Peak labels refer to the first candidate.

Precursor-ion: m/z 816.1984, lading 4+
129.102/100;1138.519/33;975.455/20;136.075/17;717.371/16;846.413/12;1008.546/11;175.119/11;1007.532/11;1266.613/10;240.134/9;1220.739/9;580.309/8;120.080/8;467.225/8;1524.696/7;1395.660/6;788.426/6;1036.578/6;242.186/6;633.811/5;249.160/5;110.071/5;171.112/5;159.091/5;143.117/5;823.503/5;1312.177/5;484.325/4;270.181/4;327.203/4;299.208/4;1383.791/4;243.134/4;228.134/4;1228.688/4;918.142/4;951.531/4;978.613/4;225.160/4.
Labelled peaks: 175.12 [y1], 467.23 [y3], 580.31 [y4], 717.37 [y5], 846.41 [y6], 975.46 [y7], 1138.52 [y8], 1266.61 [y9], 633.81 [y9 2+], 1395.66 [y10], 1524.70 [y11], 1312.18 [y20 2+], 1007.53 [y24 3+], 242.19 [b2], 299.21 [b3], 225.16 [b2-NH3], 143.12 [int GL-CO], 171.11 [int GL], 228.13 [int VQ], 243.13 [int LE], 270.18 [int GLV], 484.33 [int TRLL], 110.07 [imm(H)], 136.08 [imm(Y)]
Possible peptides:
  IKGLVQPTRLLLEYLEEKYEEHLYER [99%]
Modifications: none; Cleavages seen: 13 of 25; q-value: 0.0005; From protein: Glutathione S-transferase class-mu 26 kDa isozyme (P08515); Position in protein: 10-35; Taxon: Schistosoma japonicum; Order not shown by the fragments: I1-K2, L4-Q6, P7-L15, Y24-E25

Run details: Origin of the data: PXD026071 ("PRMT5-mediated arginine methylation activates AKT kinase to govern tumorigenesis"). Sample species: Homo sapiens. Proteolysis: trypsin. MS2 spectra: HCD, acquired on Orbitrap Fusion Lumos.